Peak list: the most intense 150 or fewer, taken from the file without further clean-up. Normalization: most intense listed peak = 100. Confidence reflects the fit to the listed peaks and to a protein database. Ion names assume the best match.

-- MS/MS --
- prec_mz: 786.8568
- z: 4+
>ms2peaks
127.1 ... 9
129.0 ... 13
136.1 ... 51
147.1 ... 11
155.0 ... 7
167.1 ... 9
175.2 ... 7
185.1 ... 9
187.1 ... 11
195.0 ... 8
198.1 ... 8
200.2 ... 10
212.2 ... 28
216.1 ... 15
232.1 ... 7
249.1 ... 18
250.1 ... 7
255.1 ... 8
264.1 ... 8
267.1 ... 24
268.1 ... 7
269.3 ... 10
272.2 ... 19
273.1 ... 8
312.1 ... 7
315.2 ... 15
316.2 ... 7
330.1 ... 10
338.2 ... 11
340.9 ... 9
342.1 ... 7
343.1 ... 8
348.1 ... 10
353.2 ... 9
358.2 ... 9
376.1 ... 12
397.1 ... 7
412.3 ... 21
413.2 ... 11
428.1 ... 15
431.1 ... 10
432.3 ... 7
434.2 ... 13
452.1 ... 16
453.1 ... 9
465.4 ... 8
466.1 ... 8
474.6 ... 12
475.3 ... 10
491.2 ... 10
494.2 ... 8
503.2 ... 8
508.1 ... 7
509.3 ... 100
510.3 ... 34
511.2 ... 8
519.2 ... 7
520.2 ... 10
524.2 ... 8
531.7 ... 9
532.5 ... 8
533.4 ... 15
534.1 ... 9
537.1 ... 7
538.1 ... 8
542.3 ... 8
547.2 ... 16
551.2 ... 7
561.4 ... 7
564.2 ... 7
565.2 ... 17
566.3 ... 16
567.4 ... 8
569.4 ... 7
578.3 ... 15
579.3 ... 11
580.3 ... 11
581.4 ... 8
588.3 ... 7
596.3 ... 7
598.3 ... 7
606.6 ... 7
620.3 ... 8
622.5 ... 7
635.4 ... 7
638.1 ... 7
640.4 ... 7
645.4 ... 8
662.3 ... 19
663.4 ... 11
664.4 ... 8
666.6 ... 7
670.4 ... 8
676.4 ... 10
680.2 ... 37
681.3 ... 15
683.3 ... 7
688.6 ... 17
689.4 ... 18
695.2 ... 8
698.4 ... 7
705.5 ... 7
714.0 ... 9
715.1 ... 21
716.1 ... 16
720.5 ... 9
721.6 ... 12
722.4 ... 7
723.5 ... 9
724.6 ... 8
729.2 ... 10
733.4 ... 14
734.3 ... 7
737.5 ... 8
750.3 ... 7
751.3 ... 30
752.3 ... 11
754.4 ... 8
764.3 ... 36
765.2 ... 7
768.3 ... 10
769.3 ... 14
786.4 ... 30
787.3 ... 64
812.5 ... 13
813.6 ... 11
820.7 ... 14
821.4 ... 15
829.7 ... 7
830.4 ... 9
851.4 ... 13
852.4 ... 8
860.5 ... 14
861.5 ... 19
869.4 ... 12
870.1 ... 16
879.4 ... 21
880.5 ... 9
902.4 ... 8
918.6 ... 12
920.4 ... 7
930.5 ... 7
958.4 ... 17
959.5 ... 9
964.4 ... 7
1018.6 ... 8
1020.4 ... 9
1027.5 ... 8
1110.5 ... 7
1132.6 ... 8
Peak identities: 147.1 = y_1 +K; 315.2 = y_3 +PA; 412.3 = y_4 +P; 509.3 = y_5 +P; 676.4 = y_6 +S[+79.9663]; 861.5 = y_8 +GK; 958.4 = y_9 +P; 870.1 = y_16++; 918.6 = y_17++ +P; 267.1 = b_2 +EH; 338.2 = b_3 +A; 452.1 = b_4 +N; 565.2 = b_5 +I; 680.2 = b_6 +D; 751.3 = b_7 +A; 376.1 = b_7++; 1110.5 = b_11; 200.2 = y_2-H2O; 578.3 = y_6-H3PO4; 1027.5 = y_10-H3PO4; 249.1 = b_2-H2O; 434.2 = b_4-H2O; 662.3 = b_6-H2O; 851.4 = a_8; 764.3 = y_14++ or y_15-H3PO4++; 510.3 = y_5 M+1; 663.4 = b_6-H2O M+1; 681.3 = b_6 M+1; 752.3 = b_7 M+1; 959.5 = y_9 M+1
What it could be: {"EHANIDAQSGSQAPNPSTTIS[+79.9663]PGKS[+79.9663]PPPAK": "medium, 70%", "EHANIDAQSGSQAPNPSTT[+79.9663]ISPGKS[+79.9663]PPPAK": "very low, 10%", "EHANIDAQSGSQAPNPS[+79.9663]TTISPGKS[+79.9663]PPPAK": "very low, 10%", "EHANIDAQSGSQAPNPST[+79.9663]TISPGKS[+79.9663]PPPAK": "very low, 5%"}
Observed mass: 3143.398 Da

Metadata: Origin (species): Mus musculus. For these measurements the instrument was Orbitrap Fusion Lumos. Low-resolution MS/MS; allow 0.5 m/z on fragment masses.